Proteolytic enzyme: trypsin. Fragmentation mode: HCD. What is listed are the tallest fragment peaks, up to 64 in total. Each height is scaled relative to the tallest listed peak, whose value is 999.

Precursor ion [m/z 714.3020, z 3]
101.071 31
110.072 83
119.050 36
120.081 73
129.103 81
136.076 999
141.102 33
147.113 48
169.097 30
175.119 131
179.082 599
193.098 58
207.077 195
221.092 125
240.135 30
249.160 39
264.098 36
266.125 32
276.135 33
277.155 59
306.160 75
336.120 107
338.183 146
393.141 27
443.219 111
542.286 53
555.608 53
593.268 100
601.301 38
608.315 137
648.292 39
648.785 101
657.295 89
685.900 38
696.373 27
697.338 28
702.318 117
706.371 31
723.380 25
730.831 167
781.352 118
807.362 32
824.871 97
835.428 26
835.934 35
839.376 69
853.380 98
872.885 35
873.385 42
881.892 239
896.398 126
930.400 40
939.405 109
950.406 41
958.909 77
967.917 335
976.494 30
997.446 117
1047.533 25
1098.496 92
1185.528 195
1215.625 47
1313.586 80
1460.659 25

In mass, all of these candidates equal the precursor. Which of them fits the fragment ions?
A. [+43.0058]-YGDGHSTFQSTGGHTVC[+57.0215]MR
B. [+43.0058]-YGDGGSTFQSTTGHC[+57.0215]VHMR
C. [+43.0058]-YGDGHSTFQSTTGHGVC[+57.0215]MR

B, namely [+43.0058]-YGDGGSTFQSTTGHC[+57.0215]VHMR. Counting the matched b and y ions gives 8 for A, 23 for B and 8 for C.

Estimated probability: 0.99
Peak annotations:
mz,ion
101.071,imm. Q
110.072,imm. H
120.081,imm. F
136.076,imm. Y
175.119,y1
179.082,a1
207.077,b1
264.098,b2
276.135,int FQ
306.160,y2
443.219,y3
542.286,y4
593.268,y10^2+
648.292,y11-H2O^2+
648.785,y11-NH3^2+
657.295,y11^2+
702.318,y5
730.831,y12^2+
781.352,y13^2+
824.871,y14^2+
839.376,y6
853.380,y15^2+
872.885,y16-H2O^2+
873.385,y16-NH3^2+
881.892,y16^2+
896.398,y7
930.400,y17-H2O^2+
939.405,y17^2+
958.909,y18-H2O^2+
967.917,y18^2+
997.446,y8
1098.496,y9
1185.528,y10
1313.586,y11
1460.659,y12